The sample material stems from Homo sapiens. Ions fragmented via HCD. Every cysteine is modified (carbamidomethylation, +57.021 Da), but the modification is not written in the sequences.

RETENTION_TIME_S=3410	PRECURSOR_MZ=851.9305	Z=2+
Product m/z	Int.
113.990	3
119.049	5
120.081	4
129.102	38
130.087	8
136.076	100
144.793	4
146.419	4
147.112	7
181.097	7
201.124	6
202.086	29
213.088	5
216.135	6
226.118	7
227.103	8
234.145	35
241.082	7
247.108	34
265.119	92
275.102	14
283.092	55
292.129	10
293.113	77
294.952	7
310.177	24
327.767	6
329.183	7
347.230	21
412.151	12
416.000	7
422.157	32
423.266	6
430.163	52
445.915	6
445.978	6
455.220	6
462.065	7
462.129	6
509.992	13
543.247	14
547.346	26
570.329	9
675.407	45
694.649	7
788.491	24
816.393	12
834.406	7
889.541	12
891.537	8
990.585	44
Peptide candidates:
#1 YEEYQTTLGASILSK [0.99]
Modifications: none
Formula: C76H119N17O27
Theoretical neutral mass: 1701.8461 Da
Bonds covered: 10 of 14
Precursor neutral mass: 1701.846 Da
Residues the ladder does not order: Y1-E2, Y4-Q5, G9-A10, S11-I12
Interpreted peaks: y1-H2O = 129.10; y1-NH3 = 130.09; immonium Y = 136.08; y1 = 147.11; internal-SI = 201.12; y2-H2O = 216.14; y2 = 234.15; a2 = 265.12; b2-H2O = 275.10; internal-YQ = 292.13; b2 = 293.11; internal-LGAS = 329.18; y3 = 347.23; b3 = 422.16; y5 = 547.35; y7 = 675.41; y8 = 788.49; y9 = 889.54; y10 = 990.59